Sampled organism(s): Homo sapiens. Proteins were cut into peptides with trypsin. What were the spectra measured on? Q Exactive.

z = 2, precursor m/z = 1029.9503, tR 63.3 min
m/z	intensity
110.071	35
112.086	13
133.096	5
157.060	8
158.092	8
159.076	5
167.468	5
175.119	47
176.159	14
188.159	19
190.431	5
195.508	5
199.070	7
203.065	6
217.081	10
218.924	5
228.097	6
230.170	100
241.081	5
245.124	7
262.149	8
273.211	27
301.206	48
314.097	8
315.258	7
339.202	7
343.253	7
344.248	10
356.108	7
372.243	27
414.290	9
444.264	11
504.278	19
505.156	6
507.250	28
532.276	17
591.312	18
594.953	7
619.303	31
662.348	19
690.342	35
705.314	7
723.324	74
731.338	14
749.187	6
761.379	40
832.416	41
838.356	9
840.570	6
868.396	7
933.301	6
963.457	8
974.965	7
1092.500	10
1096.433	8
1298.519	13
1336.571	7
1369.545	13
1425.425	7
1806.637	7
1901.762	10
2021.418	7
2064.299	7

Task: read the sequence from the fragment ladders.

From precursor m/z 1029.9503 and charge 2+, the neutral mass comes to 2057.886 Da.

Reading from the C-terminal end, the y series starts at water plus a proton (19.018):
y1 175.119: +156.101 = R
y2 262.149: +87.030 = S
y ion 507.250: +245.101 = a gap that may be M + N (this step gives no order)
y ion 723.324: +216.074 = a gap that may be D + T, or E + S (this step gives no order)
y ion 838.356: +115.032 = D
y ion 1096.433: +258.077 = a mass that would fit E + E
y ion 1298.519: +202.086 = a gap that may be A + M, or T + T (this step gives no order)
y ion 1369.545: +71.026 = A
Final y -> MH+: 689.35 = unidentified residues

b series, reading in from the N-terminus, initial value a proton (1.007):
b1 301.206: +300.199 = A with the terminal +229.16
b2 372.243: +71.037 = A
b3 532.276: +160.033 = C(+57.02)
b4 619.303: +87.027 = S
b5 690.342: +71.039 = A
b6 761.379: +71.037 = A
b7 832.416: +71.037 = A
b8 963.457: +131.041 = M
b9 1092.500: +129.043 = E
b11 1336.571: +244.071 = a gap that may be D + E, or M(+15.99) + P (this step gives no order)

b 1092.500 plus y 838.356 differs from the neutral mass plus two protons by 129.04 = E

Reading, N- to C-terminus: [TMT6plex]-AAC[Carbamidomethyl]SAAAMEED[216.074 Da][245.101 Da]SR (unresolved stretches are given as masses).

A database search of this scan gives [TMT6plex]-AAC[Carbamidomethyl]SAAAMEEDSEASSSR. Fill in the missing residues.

SE accounts for the 216.074 gap (calc. 216.075).
ASS accounts for the 245.101 gap (calc. 245.101).
Peptide mass: 2057.883 Da (calculated).

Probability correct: 99%
Explained peaks:
112.09: imm(R-NH3)
158.09: y1-NH3+
159.08: SA internal
175.12: y1+
199.07: SE-H2O internal
203.07: DS internal
217.08: SE internal
230.17: cleaved tag
245.12: y2-NH3+
262.15: y2+
273.21: a1+
301.21: b1+
344.25: a2+
372.24: b2+
504.28: a3+
505.16: MEED internal
507.25: y5+
532.28: b3+
591.31: a4+
619.30: b4+
662.35: a5+
690.34: b5+
705.31: y7-H2O+
723.32: y7+
761.38: b6+
832.42: b7+
838.36: y8+
963.46: b8+
1092.50: b9+
1096.43: y10+
1298.52: y12+
1336.57: b11+
1369.55: y13+